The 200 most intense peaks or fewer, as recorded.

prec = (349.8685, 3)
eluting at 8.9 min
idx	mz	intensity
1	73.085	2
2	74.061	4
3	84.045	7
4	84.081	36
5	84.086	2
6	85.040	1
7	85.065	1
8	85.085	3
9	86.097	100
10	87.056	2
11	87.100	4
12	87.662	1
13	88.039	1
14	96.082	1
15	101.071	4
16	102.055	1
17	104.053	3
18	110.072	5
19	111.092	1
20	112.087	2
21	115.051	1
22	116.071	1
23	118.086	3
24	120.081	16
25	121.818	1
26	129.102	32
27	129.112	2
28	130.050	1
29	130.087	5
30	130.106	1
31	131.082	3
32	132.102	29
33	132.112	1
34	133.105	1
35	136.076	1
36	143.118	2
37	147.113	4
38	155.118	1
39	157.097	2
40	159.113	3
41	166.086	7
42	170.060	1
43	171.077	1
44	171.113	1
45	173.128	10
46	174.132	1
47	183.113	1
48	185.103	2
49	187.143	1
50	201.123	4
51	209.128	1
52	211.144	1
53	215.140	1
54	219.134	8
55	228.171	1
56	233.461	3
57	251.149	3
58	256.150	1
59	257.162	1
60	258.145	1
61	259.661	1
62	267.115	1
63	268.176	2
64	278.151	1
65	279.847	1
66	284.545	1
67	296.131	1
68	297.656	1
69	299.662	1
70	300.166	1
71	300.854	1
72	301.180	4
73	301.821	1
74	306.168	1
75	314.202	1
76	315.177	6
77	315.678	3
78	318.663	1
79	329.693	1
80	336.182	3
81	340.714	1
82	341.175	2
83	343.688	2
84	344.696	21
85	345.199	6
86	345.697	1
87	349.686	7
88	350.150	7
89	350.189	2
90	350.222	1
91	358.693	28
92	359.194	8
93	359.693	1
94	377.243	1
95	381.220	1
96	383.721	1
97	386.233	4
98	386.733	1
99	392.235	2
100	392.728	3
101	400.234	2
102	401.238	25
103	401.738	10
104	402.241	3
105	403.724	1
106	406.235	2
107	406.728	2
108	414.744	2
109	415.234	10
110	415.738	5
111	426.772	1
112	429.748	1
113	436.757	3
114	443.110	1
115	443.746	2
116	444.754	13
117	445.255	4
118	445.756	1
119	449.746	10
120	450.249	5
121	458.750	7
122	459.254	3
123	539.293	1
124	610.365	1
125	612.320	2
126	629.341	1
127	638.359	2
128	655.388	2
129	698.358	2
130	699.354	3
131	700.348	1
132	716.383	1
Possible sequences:
#1 RRSTQSLSL | 0.99
Mods: none
Calculated mass: 1046.5833 Da
Mass error: +0.4 ppm
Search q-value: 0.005
Observed mass: 1046.584 Da
Order taken from the database: R1-T4
Assignments: T immonium 74.061; Q-NH3 immonium 84.045; L/I immonium 86.097; L/I immonium isotope 87.100; Q immonium 101.071; R-NH3 immonium 112.087; a_1 129.112; y_1 132.102; y_1 isotope 133.105; y_2-H2O 201.123; y_2 219.134; b_4^2+ 251.149; b_5-H2O^2+ 306.168; b_5^2+ 315.177; b_5^2+ isotope 315.678; b_6^2+ 358.693; b_6^2+ isotope 359.194; b_6^2+ 2nd isotope 359.693; y_4-H2O 401.238; y_4-H2O isotope 402.241; b_7-H2O^2+ 406.235; b_7^2+ 415.234; b_7^2+ isotope 415.738; b_8-H2O^2+ 449.746; b_8-H2O^2+ isotope 450.249; b_8^2+ 458.750; b_8^2+ isotope 459.254; b_5-NH3 612.320; b_5 629.341; b_6-NH3 699.354; b_6 716.383

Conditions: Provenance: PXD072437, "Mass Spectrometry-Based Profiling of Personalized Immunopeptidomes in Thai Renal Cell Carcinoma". The biological source of the sample is Homo sapiens. Sample conditions: material: kidney tumour tissue; clinical group: renal cell carcinoma; extract: HLA class I immunopeptides (W6/32 immunoprecipitation); fraction: 1. Note that the peptides were measured with no protease digestion. The peptides were measured on Q Exactive HF.